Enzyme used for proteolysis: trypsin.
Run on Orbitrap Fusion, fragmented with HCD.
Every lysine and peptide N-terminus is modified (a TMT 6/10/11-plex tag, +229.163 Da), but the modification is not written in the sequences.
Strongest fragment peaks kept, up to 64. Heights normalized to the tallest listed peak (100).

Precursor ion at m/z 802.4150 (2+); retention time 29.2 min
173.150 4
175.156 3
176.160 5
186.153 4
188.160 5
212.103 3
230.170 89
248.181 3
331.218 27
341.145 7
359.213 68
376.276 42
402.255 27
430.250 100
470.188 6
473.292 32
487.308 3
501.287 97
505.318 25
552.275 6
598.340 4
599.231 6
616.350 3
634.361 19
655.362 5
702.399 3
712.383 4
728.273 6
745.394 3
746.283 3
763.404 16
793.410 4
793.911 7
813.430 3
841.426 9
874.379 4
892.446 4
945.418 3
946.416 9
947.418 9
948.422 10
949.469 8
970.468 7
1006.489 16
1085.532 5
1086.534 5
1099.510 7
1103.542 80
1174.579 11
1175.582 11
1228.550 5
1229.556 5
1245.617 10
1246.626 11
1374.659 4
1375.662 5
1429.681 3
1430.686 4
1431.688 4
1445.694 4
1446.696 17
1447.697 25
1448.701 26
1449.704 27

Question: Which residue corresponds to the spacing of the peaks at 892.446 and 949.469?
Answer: The spacing of 57.023 matches glycine (G), whose residue mass is 57.021.

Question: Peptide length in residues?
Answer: Peptide length = 11 residues.

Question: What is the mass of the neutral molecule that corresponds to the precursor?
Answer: Neutral mass: 1602.815 Da; formula: (m/z − 1.00728) × 2.

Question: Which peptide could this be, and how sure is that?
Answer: {"EAAPGGEEEEK": "99%"}

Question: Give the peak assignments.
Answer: 212.103: int PGG; 230.170: tag ion; 331.218: a1; 341.145: int PGGE; 359.213: b1; 376.276: y1; 402.255: a2; 430.250: b2; 470.188: int PGGEE; 473.292: a3; 487.308: y2-H2O; 501.287: b3; 505.318: y2; 552.275: y8 2+; 598.340: b4; 599.231: int PGGEEE; 616.350: y3-H2O; 634.361: y3; 655.362: b5; 712.383: b6; 745.394: y4-H2O; 763.404: y4; 793.410: prec-H2O 2+; 793.911: prec-H2O 2+ 13C; 813.430: a7; 841.426: b7; 892.446: y5; 949.469: y6; 970.468: b8; 1006.489: y7; 1085.532: y8-H2O; 1086.534: y8-H2O 13C; 1099.510: b9; 1103.542: y8; 1174.579: y9; 1175.582: y9 13C; 1228.550: b10; 1229.556: b10 13C; 1245.617: y10; 1246.626: y10 13C

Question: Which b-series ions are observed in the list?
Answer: b1, b2, b3, b4, b5, b6, b7, b8, b9 and b10.

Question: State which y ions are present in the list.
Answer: y1, y2, y3, y4, y5, y6, y7, y8, y9 and y10.

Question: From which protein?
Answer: VhaAC45-related protein, isoform B (VhaAC45RP, Q0KHY8), residues 158 to 168 (not unique: other genes encoding it, 1).

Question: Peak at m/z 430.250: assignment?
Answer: The peak at m/z 430.250 comes from b2, that is, the first 2 residues (EA), charge 1+.